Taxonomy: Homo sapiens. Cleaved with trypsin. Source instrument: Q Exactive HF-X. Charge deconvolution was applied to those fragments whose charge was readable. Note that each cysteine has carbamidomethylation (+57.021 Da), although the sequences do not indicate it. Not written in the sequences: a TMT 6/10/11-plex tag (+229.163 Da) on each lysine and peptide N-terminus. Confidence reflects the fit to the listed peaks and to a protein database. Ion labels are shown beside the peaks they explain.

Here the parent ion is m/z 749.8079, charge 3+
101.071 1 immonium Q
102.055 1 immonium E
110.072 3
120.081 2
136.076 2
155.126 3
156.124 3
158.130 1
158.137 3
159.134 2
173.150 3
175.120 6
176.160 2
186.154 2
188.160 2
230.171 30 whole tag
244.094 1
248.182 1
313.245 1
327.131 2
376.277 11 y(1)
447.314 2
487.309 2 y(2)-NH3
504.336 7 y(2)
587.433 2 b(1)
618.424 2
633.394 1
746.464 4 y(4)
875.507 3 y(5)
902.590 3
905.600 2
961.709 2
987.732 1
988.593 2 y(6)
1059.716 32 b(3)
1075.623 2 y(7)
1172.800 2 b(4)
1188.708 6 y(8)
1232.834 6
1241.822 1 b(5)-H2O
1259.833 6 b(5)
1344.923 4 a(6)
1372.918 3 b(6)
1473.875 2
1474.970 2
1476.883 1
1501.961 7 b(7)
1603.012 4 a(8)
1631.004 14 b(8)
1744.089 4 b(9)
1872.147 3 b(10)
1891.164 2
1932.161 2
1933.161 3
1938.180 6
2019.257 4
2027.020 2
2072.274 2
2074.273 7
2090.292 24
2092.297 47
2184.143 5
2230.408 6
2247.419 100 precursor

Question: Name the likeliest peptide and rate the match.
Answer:
- KKDLSLEEIQK | 99%

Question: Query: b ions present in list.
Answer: b1, b3, b4, b5, b6, b7, b8, b9 and b10.

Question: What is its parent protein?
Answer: Stathmin (STMN1, P16949), residues 42 to 52 (shared; other genes: 1).